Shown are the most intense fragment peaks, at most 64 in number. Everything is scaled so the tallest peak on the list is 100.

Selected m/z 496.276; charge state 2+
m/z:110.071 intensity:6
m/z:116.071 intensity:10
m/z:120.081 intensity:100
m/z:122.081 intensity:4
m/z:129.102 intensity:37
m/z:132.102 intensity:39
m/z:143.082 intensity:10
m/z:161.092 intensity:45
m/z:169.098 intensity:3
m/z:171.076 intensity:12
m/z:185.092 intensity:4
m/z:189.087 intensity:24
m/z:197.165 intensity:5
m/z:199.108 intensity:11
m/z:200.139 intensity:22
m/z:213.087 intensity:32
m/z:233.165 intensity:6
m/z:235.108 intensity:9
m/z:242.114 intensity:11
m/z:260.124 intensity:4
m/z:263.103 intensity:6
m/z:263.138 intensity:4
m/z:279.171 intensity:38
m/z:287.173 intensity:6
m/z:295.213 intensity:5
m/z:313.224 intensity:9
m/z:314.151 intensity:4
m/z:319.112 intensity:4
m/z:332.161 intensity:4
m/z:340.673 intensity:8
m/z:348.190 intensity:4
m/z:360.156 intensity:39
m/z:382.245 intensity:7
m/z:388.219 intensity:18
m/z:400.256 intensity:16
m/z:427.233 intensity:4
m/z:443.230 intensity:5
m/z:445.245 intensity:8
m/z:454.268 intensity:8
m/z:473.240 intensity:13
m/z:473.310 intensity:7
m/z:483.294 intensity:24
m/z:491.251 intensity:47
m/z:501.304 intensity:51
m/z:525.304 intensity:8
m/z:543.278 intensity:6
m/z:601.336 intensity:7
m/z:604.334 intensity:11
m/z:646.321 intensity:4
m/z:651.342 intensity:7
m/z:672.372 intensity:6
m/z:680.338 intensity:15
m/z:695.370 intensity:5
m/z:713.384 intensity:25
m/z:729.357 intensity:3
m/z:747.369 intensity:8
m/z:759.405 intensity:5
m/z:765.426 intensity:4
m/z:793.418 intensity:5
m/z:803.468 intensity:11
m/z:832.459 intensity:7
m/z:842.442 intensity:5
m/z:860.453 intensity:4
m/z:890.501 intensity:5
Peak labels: 132.10 (y1 +L), 279.17 (y2 +F), 491.25 (y4 +PD), 604.33 (y5 +L), 803.47 (y7 +AK), 890.50 (y8 +S), 189.09 (b2 +TS), 260.12 (b3 +A), 388.22 (b4 +K), 501.30 (b5 +L), 713.38 (b7 +PD), 860.45 (b8 +F), 473.24 (y4-H2O), 171.08 (b2-H2O), 242.11 (b3-H2O), 483.29 (b5-H2O), 695.37 (b7-H2O), 348.19 (b7-H2O²⁺), 842.44 (b8-H2O), 161.09 (a2), 473.31 (a5), 832.46 (a8), 185.09 (internal PD-CO), 200.14 (internal AK), 213.09 (internal PD), 235.11 (internal DF-CO), 263.10 (internal DF), 287.17 (internal SAK), 313.22 (internal AKL), 360.16 (internal PDF), 400.26 (internal SAKL), 454.27 (internal KLPD), 120.08 (Imm-F)
Peptide call: TSAKLPDFL
Certainty: high, 99%
Alternatives: none close
Elemental formula: C46H74N10O14 | Calculated mass: 990.5386 Da | Share of listed intensity explained: 75% | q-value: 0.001 | Organism: Caenorhabditis elegans | Precursor neutral mass: 990.537 Da

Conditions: The sample originates from Caenorhabditis elegans. The study asks whether the disordered C-terminal domain of the synaptonemal complex protein SYP-4 carries phosphorylation sites that regulate meiotic crossovers in C. elegans. HA-tagged SYP-4 was immunoprecipitated from meiotic nuclei of synchronised young adults (three biological replicates; two trypsin-digested, one chymotrypsin-digested) and analysed for phosphosites. There are no treatment or genotype comparisons. Recorded for this sample: strain: syp-4::ha(ie29); gfp::cosa-1(meIs8); genotype: HA-tagged SYP-4, GFP-tagged COSA-1; material: meiotic nuclei from germline; time: young adult (48 hours after L1); medium: peptone-enriched nematode growth medium with E. coli OP50; treatment: bait: anti-HA antibody (SYP-4::HA); extract: anti-HA immunoprecipitation, in-gel digestion. Proteolysis was carried out with chymotrypsin.